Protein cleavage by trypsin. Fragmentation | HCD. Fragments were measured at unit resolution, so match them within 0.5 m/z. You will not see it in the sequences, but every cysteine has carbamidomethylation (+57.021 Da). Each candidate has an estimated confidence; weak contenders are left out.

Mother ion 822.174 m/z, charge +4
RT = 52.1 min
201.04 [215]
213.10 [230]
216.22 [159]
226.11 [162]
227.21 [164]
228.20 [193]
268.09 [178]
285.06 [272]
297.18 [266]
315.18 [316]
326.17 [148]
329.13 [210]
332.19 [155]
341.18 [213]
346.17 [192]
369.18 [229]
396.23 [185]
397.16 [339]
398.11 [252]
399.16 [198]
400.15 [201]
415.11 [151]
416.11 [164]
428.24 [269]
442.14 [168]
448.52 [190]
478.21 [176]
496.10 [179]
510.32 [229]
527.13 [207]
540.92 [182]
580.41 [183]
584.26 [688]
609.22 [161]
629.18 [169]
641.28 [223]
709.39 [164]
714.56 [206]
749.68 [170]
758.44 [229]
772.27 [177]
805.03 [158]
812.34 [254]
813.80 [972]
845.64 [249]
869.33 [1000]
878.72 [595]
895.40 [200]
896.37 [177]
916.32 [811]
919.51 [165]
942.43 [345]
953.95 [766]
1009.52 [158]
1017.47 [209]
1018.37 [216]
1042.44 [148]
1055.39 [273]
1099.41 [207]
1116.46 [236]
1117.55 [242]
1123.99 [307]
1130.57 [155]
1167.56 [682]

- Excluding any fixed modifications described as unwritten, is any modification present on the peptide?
  None.

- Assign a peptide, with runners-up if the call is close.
  VTNLLIVVSTHGEGEPPDNALSFHEFLHGR (0.99)

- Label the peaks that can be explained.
  369.18	y3 +HGR
629.18	y5 +FL
758.44	y6 +E
895.40	y7 +H
448.52	y7++
1042.44	y8 +F
714.56	y12++
869.33	y15++ +PPD
1055.39	y19++
1123.99	y20++ +H
749.68	y20+++
812.34	y22+++ +ST
201.04	b2 +VT
315.18	b3 +N
428.24	b4 +L
297.18	b3-H2O